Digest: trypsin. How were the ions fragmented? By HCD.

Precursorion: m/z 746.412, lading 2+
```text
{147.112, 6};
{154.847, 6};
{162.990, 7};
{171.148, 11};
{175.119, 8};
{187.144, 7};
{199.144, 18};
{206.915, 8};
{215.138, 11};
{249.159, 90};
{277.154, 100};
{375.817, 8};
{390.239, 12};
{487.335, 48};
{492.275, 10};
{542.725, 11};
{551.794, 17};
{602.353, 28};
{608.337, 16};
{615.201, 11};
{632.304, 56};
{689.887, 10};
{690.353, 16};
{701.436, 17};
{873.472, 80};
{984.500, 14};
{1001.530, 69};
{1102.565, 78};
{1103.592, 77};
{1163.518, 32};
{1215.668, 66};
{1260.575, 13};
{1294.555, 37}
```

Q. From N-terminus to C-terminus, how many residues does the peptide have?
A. The peptide has 13 residues.

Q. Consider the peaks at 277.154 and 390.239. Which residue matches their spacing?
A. Taking the difference yields 113.085, in agreement with leucine or isoleucine (L/I), residue mass 113.084.

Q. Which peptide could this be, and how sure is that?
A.
* IYLTQGDVDAIRK | 0.99

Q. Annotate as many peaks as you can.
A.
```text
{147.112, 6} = y1+;
{154.847, 6} = ?;
{162.990, 7} = ?;
{171.148, 11} = ?;
{175.119, 8} = ?;
{187.144, 7} = int. LT-CO;
{199.144, 18} = ?;
{206.915, 8} = ?;
{215.138, 11} = int. LT;
{249.159, 90} = a2+;
{277.154, 100} = b2+;
{375.817, 8} = ?;
{390.239, 12} = b3+;
{487.335, 48} = y4+;
{492.275, 10} = y9-H2O++;
{542.725, 11} = ?;
{551.794, 17} = y10++;
{602.353, 28} = y5+;
{608.337, 16} = y11++;
{615.201, 11} = ?;
{632.304, 56} = ?;
{689.887, 10} = ?;
{690.353, 16} = ?;
{701.436, 17} = y6+;
{873.472, 80} = y8+;
{984.500, 14} = y9-NH3+;
{1001.530, 69} = y9+;
{1102.565, 78} = y10+;
{1103.592, 77} = ?;
{1163.518, 32} = ?;
{1215.668, 66} = y11+;
{1260.575, 13} = ?;
{1294.555, 37} = ?
```

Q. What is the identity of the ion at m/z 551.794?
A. m/z 551.794, ion y10++, the last 10 residues (TQGDVDAIRK), charge 2+.

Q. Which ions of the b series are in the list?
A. b2 and b3.

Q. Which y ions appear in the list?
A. y1, y4, y5, y6, y8, y9, y10 and y11.